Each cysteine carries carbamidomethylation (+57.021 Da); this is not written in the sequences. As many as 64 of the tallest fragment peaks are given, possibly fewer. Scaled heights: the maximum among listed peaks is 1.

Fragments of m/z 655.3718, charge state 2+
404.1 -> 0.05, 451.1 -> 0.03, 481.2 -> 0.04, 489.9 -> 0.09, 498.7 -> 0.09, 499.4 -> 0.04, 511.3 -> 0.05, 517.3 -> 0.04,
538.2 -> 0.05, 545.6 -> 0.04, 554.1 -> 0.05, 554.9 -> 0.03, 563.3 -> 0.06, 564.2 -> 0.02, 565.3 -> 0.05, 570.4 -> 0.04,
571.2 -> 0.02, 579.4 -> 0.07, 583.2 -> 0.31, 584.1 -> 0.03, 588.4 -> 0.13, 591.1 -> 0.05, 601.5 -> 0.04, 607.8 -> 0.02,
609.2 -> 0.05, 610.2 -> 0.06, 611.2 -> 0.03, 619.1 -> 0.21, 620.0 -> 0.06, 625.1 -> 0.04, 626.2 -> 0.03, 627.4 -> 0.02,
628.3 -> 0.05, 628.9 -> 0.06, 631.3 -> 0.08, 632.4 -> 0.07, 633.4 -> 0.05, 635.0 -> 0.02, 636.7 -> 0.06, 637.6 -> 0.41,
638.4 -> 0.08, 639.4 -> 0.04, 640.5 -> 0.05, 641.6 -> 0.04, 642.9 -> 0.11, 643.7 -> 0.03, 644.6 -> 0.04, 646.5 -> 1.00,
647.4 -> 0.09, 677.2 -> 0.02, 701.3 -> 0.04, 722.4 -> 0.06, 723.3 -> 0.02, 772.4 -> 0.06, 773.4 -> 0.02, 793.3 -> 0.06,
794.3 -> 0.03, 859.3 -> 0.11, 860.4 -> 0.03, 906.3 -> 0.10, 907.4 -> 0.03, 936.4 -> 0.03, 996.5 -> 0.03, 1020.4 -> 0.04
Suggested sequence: ALEHSALAINHK[+6.0201]
Conf.: 0.99
Could also be: none
Mods: a heavy SILAC label on K12 | Molecular formula: C51[13C]6H94N18O17 | Calculated mass: 1308.7246 Da | Error: +3.4 ppm | Intensity explained: 45% | Cleavages seen: 8 of 11 | Precursor neutral mass: 1308.729 Da
Labelled peaks:
404.1 -> 0.05 <y3>, 451.1 -> 0.03 <b4>, 481.2 -> 0.04 <n/a>, 489.9 -> 0.09 <y9-H2O++>, 498.7 -> 0.09 <y9++>, 499.4 -> 0.04 <n/a>, 511.3 -> 0.05 <n/a>, 517.3 -> 0.04 <y4>,
538.2 -> 0.05 <b5>, 545.6 -> 0.04 <n/a>, 554.1 -> 0.05 <n/a>, 554.9 -> 0.03 <n/a>, 563.3 -> 0.06 <n/a>, 564.2 -> 0.02 <n/a>, 565.3 -> 0.05 <n/a>, 570.4 -> 0.04 <n/a>,
571.2 -> 0.02 <n/a>, 579.4 -> 0.07 <n/a>, 583.2 -> 0.31 <n/a>, 584.1 -> 0.03 <n/a>, 588.4 -> 0.13 <y5>, 591.1 -> 0.05 <b6-H2O>, 601.5 -> 0.04 <n/a>, 607.8 -> 0.02 <n/a>,
609.2 -> 0.05 <b6>, 610.2 -> 0.06 <n/a>, 611.2 -> 0.03 <n/a>, 619.1 -> 0.21 <n/a>, 620.0 -> 0.06 <n/a>, 625.1 -> 0.04 <n/a>, 626.2 -> 0.03 <n/a>, 627.4 -> 0.02 <n/a>,
628.3 -> 0.05 <n/a>, 628.9 -> 0.06 <n/a>, 631.3 -> 0.08 <n/a>, 632.4 -> 0.07 <n/a>, 633.4 -> 0.05 <n/a>, 635.0 -> 0.02 <n/a>, 636.7 -> 0.06 <n/a>, 637.6 -> 0.41 <n/a>,
638.4 -> 0.08 <n/a>, 639.4 -> 0.04 <n/a>, 640.5 -> 0.05 <n/a>, 641.6 -> 0.04 <n/a>, 642.9 -> 0.11 <n/a>, 643.7 -> 0.03 <n/a>, 644.6 -> 0.04 <n/a>, 646.5 -> 1.00 <p-H2O++>,
647.4 -> 0.09 <n/a>, 677.2 -> 0.02 <n/a>, 701.3 -> 0.04 <y6>, 722.4 -> 0.06 <b7>, 723.3 -> 0.02 <b7 13C>, 772.4 -> 0.06 <y7>, 773.4 -> 0.02 <y7 13C>, 793.3 -> 0.06 <b8>,
794.3 -> 0.03 <b8 13C>, 859.3 -> 0.11 <y8>, 860.4 -> 0.03 <y8 13C>, 906.3 -> 0.10 <b9>, 907.4 -> 0.03 <b9 13C>, 936.4 -> 0.03 <n/a>, 996.5 -> 0.03 <y9>, 1020.4 -> 0.04 <b10>

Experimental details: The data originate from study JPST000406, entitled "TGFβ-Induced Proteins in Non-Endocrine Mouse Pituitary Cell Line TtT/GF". Sample species: Mus musculus. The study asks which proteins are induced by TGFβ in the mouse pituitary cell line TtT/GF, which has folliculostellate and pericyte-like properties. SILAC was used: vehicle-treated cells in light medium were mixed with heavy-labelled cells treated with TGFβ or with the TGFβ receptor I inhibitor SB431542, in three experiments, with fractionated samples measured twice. Recorded for this sample: strain: TtT/GF; material: cultured cells; silac mix: vehicle (light) and SB431542 TGFβ receptor I inhibitor (heavy); fraction: fraction 17. Cleaved with trypsin. Data were collected on LTQ Orbitrap. The fragment scans are low resolution (about ±0.5 m/z).